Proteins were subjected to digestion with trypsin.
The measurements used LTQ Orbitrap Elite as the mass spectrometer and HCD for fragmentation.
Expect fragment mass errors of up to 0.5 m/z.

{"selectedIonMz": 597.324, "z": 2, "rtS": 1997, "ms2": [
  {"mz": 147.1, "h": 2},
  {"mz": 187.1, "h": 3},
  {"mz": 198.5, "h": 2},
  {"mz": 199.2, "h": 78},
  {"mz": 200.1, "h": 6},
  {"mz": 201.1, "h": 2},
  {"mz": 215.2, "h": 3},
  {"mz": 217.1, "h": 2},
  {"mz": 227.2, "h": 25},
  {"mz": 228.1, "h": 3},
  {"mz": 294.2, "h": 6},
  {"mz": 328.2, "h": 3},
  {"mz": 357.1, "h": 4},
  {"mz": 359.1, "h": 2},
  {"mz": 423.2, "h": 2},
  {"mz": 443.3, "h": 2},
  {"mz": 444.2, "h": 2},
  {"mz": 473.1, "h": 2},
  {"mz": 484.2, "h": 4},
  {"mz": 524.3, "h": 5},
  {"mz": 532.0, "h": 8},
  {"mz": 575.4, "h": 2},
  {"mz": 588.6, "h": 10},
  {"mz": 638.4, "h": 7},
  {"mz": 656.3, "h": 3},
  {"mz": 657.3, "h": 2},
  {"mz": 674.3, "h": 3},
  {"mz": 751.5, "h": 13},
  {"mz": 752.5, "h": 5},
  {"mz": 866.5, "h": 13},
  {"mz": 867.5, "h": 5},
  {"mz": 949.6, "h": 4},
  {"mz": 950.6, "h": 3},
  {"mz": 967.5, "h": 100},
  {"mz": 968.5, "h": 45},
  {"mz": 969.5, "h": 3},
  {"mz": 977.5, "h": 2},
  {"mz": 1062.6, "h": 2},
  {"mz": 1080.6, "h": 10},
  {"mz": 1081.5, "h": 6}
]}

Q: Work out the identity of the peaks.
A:
* 147.1 = y1
* 199.2 = a2
* 227.2 = b2
* 294.2 = y2
* 328.2 = b3
* 423.2 = y3
* 443.3 = b4
* 484.2 = y8²⁺
* 524.3 = y4
* 588.6 = p-H2O²⁺
* 638.4 = y5
* 751.5 = y6
* 752.5 = y6 M+1
* 866.5 = y7
* 867.5 = y7 M+1
* 949.6 = y8-H2O
* 967.5 = y8
* 968.5 = y8 M+1
* 1062.6 = y9-H2O
* 1080.6 = y9
* 1081.5 = y9 M+1

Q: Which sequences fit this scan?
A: IITDLNTEFK
Reliability: 99%
Next best: n/a

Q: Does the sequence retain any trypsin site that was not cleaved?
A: No site was missed.

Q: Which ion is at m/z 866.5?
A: Peak at m/z 866.5, assigned y7: the last 7 residues (DLNTEFK), charge 1+.

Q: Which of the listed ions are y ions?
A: y1, y2, y3, y4, y5, y6, y7, y8 and y9.